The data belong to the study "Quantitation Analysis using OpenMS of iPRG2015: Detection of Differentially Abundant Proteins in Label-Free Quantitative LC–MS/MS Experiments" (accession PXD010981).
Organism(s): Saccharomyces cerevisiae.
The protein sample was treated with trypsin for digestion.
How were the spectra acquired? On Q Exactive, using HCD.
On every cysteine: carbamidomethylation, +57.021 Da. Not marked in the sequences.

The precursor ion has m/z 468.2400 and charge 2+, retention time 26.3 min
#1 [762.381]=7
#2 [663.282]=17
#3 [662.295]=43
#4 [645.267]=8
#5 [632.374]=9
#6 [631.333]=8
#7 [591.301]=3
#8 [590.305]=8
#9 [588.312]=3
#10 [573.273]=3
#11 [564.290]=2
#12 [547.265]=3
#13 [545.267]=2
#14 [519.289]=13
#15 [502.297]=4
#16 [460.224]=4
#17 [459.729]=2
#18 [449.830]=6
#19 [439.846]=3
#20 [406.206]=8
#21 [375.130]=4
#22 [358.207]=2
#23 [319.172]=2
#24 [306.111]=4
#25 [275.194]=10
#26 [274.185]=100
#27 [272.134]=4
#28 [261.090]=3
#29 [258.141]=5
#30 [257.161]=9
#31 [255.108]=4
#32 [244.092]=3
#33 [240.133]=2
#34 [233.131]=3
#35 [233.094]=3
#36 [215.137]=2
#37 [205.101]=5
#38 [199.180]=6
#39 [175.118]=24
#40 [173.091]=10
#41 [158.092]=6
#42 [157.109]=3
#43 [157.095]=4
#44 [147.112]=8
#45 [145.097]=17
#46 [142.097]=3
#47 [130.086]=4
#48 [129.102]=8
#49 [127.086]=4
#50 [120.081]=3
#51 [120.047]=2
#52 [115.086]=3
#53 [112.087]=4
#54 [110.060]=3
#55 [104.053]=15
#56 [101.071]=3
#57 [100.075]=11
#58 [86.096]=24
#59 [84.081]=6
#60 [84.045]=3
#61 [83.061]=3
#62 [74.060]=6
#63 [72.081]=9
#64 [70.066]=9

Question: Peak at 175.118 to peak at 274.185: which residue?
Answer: They sit 99.067 apart, and that matches valine (V) (residue mass 99.068).

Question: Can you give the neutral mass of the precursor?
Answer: That works out to 934.465 Da: (m/z − 1.00728) × 2.

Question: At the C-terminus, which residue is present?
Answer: Arginine, i.e. R.

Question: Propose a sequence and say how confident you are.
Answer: RDFAGDVR
Conf.: strong, 90%
Other possibilities: none close

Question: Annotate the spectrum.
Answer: V immonium 72.08; R-NH3 immonium 112.09; F immonium 120.08; y1-H2O 157.11; y1-NH3 158.09; y1 175.12; AGD internal 244.09; b2-NH3 255.11; y2-NH3 257.16; b2 272.13; y2 274.19; precursor-NH3²⁺ 459.73; b5 547.27; b6-NH3 645.27; b6 662.30